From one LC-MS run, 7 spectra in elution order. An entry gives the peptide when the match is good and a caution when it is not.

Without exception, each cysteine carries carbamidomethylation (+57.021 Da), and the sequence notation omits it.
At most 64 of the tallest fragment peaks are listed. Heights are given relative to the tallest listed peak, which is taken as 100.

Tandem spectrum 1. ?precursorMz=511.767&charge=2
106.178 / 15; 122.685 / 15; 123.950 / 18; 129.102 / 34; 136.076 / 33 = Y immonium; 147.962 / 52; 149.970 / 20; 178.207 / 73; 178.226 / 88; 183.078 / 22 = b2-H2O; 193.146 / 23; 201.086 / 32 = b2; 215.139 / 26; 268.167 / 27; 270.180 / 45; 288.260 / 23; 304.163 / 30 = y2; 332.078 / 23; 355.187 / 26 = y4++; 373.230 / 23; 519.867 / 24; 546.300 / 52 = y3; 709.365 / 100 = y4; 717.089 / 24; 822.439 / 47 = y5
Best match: EAIYK[GG]ER 0.99
Cleavages seen: 4 of 6

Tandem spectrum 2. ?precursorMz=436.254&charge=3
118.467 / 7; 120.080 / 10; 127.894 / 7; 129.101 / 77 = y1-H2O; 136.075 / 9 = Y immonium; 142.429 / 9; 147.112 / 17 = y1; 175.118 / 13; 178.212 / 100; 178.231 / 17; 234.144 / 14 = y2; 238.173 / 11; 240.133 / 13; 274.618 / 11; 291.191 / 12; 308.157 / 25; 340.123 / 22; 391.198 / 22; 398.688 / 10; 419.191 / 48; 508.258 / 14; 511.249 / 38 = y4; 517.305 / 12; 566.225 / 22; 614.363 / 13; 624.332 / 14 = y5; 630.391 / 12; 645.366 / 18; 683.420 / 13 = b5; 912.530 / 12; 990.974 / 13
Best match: KLK[GG]QAINYSK 0.50; or K[GG]LKQAINYSK 0.35
The doubt is over which residue is modified.

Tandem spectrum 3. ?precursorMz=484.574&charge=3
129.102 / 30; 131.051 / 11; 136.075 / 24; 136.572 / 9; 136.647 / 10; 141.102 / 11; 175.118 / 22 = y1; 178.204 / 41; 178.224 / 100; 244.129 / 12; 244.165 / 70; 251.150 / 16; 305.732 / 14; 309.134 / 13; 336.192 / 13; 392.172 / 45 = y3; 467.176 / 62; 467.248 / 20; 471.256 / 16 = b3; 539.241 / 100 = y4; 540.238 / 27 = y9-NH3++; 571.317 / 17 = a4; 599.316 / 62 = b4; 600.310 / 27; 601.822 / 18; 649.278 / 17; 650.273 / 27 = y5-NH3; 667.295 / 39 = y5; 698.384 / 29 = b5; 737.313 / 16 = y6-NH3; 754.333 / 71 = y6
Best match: K[GG]LDQVSQFGCR 0.99
Cleavages seen: 7 of 10

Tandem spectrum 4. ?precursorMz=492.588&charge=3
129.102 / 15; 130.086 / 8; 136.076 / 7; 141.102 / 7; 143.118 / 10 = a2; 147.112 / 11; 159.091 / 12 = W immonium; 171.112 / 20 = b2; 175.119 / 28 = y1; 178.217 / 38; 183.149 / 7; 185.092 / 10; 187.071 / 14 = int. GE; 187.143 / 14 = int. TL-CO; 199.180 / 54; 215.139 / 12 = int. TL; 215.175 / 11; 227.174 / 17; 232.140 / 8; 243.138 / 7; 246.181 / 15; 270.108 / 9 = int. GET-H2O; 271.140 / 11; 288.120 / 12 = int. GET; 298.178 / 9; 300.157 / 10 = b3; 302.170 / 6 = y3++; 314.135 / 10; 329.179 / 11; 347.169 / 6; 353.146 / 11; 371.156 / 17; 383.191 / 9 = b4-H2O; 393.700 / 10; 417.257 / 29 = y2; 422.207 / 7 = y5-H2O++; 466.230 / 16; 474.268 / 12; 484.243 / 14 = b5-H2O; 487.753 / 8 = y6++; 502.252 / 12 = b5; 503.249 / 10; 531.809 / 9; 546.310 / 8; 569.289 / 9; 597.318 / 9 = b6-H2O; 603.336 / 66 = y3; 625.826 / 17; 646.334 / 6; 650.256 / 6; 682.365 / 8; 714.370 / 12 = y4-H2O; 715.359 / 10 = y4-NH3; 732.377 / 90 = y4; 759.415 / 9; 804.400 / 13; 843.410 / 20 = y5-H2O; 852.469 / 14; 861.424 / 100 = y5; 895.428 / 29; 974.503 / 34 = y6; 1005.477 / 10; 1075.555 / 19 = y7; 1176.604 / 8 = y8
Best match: LGETTLEEWK[GG]R 0.99
Cleavages seen: 9 of 10

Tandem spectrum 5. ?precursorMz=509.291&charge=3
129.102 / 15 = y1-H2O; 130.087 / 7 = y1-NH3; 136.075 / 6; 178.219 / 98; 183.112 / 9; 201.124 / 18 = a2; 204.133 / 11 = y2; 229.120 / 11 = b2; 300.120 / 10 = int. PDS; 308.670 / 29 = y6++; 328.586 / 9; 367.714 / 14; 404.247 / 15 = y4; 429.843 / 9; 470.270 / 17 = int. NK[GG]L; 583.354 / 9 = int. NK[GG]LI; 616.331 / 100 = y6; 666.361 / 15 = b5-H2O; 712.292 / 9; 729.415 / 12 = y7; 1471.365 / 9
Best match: EVVNK[GG]LIPDSIGK 0.90
Cleavages seen: 5 of 12

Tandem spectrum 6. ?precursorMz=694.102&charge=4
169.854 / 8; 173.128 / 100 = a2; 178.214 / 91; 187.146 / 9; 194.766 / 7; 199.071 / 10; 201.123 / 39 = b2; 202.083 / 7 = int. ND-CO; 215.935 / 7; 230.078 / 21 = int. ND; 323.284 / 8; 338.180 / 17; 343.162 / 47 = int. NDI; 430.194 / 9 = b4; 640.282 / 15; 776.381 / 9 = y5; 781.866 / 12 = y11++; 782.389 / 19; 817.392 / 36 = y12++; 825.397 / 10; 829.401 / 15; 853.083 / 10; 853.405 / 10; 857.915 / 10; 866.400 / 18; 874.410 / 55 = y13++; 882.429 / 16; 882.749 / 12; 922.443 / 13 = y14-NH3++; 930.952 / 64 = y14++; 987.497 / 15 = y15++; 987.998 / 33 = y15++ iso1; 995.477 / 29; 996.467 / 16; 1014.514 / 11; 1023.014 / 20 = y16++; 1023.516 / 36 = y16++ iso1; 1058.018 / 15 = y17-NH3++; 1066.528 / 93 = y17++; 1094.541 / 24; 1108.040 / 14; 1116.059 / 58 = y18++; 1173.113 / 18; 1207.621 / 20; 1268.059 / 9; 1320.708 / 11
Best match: TVNDIVSALLNAEDEKREEEK[GG]EK 0.60; or TVNDIVSALLNAEDEKREEEKEK[GG] 0.30; or TVNDIVSALLNAEDEK[GG]REEEKEK 0.10
The doubt is over which residue is modified.

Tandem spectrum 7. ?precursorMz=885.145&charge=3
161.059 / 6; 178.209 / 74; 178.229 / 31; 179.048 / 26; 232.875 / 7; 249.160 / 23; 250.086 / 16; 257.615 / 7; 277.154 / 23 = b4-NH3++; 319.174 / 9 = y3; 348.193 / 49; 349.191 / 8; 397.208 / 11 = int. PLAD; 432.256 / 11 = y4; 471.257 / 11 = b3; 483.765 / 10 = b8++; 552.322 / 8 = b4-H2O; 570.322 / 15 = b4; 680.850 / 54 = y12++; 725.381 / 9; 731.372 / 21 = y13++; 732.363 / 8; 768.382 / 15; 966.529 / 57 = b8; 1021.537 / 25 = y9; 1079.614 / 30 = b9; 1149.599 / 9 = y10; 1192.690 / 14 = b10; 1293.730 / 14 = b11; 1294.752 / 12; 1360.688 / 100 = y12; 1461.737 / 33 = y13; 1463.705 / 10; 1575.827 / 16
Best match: EK[GG]VVPLADIITPNQFEAELLSGR 0.90
Cleavages seen: 10 of 22

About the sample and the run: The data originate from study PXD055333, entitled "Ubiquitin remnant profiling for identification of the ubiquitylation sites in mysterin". Source organism: Homo sapiens. The study maps ubiquitylation sites in the ubiquitin ligase mysterin by ubiquitin remnant (K-ε-GG) profiling. HEK293T cells transiently expressed FLAG-tagged wild-type mysterin or its RING finger, RZ finger, ATPase, or combined mutants, or an empty mock control, each in duplicate. Proteolytic enzyme: trypsin. Note that the data were acquired on Orbitrap Fusion Lumos with HCD fragmentation.